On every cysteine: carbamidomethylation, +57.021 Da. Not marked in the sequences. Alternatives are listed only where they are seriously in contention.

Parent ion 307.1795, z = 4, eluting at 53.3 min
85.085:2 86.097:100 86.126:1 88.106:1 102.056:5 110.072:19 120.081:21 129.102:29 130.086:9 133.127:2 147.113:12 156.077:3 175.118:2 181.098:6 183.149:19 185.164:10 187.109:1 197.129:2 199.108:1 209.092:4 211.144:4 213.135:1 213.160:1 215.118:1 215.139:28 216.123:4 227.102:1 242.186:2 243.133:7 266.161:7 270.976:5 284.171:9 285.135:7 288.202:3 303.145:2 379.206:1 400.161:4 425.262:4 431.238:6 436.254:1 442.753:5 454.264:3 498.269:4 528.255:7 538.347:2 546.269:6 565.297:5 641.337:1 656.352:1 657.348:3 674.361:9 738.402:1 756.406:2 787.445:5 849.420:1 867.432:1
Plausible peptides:
#1 VIEPLKDFHK (99%)
Bonds covered: 8 of 9
Protein's organism: Homo sapiens
Precursor neutral mass: 1224.689 Da
Order taken from the database: V1-I2
Fragment annotation:
86.097: L/I immonium
102.056: E immonium
110.072: H immonium
120.081: F immonium
129.102: y1-H2O
130.086: y1-NH3
147.113: y1
183.149: int PL-CO
185.164: a2
199.108: int EP-CO
209.092: int EP-H2O
211.144: int PL
213.160: b2
215.139: int IE-CO
216.123: y3++
227.102: int EP
242.186: int LK
243.133: int IE
266.161: y2-H2O
284.171: y2
285.135: int FH
400.161: int DFH
431.238: y3
442.753: y7++
454.264: int PLKD
498.269: y8-H2O++
528.255: y4-H2O
546.269: y4
656.352: y5-H2O
674.361: y5
787.445: y6

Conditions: The sample material stems from Homo sapiens. Recorded for this sample: material: cultured cells; fraction: HILIC fraction 9. The proteins had been digested by trypsin. The technique used to fragment the peptides was HCD.